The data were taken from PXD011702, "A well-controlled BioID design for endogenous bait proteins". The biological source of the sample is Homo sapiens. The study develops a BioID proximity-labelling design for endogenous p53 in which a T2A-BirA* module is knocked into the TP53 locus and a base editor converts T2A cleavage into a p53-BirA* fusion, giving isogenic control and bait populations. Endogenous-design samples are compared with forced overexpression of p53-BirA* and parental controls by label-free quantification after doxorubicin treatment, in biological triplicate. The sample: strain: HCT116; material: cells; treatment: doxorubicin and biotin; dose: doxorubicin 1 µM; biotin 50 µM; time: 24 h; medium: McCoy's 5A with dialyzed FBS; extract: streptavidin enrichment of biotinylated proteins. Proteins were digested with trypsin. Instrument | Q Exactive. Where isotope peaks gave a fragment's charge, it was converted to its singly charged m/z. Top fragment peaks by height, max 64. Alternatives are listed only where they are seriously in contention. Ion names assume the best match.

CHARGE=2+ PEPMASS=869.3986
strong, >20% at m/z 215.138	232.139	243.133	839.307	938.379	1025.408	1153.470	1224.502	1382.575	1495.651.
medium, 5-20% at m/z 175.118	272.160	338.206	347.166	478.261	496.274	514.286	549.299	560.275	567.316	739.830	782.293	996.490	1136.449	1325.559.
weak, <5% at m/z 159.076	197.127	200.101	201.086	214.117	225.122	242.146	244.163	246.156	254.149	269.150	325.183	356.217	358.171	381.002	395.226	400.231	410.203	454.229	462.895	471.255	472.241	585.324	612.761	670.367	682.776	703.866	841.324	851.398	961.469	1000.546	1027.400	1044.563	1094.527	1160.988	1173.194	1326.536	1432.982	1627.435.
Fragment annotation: 175.118 y1 | 232.139 y2 | 347.166 y3 | 560.275 y5 | 782.293 y6 | 839.307 y7 | 938.379 y8 | 1025.408 y9 | 1153.470 y10 | 1224.502 y11 | 612.761 y11^2+ | 1325.559 y12 | 1382.575 y13 | 1495.651 y14 | 243.133 b2 | 356.217 b3 | 514.286 b5 | 585.324 b6 | 1136.449 y10-17 | 682.776 y13-18^2+ | 739.830 y14-17^2+ | 225.122 b2-18 | 338.206 b3-18 | 395.226 b4-18 | 496.274 b5-18 | 567.316 b6-18 | 215.138 a2 | 159.076 GT internal | 200.101 AQ internal | 214.117 NV internal | 254.149 LGT-18 internal | 272.160 LGT internal | 358.171 GTAQ internal
Possible sequences:
- EILGTAQSVGC(+119.00)NVDGR [90%]
PTMs: cysteinylation on C11
Elemental formula: C68H116N22O27S2
Explained intensity: 87%
Bond coverage: 13 of 15
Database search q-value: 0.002
From protein: Large ribosomal subunit protein uL11 (RPL12, P30050)
Organism: Homo sapiens
Observed mass: 1736.783 Da
Residues the ladder does not order: E1-I2, N12-V13